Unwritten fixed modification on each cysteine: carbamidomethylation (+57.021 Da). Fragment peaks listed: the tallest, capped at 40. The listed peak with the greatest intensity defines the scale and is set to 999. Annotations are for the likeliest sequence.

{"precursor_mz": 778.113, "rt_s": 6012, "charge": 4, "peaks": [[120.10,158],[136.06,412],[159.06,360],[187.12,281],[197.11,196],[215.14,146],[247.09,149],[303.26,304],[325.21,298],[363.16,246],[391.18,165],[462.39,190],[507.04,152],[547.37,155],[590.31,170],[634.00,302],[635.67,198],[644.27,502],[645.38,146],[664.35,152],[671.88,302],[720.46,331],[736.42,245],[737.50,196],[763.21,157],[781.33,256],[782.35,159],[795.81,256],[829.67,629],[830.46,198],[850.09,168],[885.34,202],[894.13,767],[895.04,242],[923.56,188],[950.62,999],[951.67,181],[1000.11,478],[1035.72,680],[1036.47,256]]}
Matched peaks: {"y3 +GAR": 303.26, "y5 +ED": 547.37, "y6 +P": 644.27, "y7 +H": 781.33, "y7++": 391.18, "y11++": 671.88, "y12++ +E": 736.42, "y13++ +W": 829.67, "y14++ +E": 894.13, "y15++ +L": 950.62, "y15+++": 634.00, "y16++ +V": 1000.11, "y17++ +A": 1035.72, "y21+++": 850.09, "b2 +LT": 215.14, "b2-H2O": 197.11, "b3-H2O": 325.21, "a2": 187.12, "Y immonium": 136.06, "W immonium": 159.06, "y6 13C": 645.38, "y7 13C": 782.35}
Proposed sequence: LTQYGYAGWAVLEWECCLKHPEDGAR
Certainty: confident
Modified residues: only the fixed ones | Formula: C139H201N37O41S2 | Calculated monoisotopic mass: 3108.4222 Da | Bonds covered: 13 of 25 | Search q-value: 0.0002 | Order taken from the database: L1-T2, Q3-G5, Y6-W9, C16-K19, E22-D23, G24-R26

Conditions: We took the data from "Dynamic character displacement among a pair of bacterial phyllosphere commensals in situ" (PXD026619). Species in the dataset: Rhizobium sp. Leaf68 and Sphingomonas sp. Leaf257. Proteins were proteolysed with trypsin. Fragment spectra were generated by HCD and measured on Orbitrap Fusion. Fragment masses are of low resolution, good to about 0.5 m/z.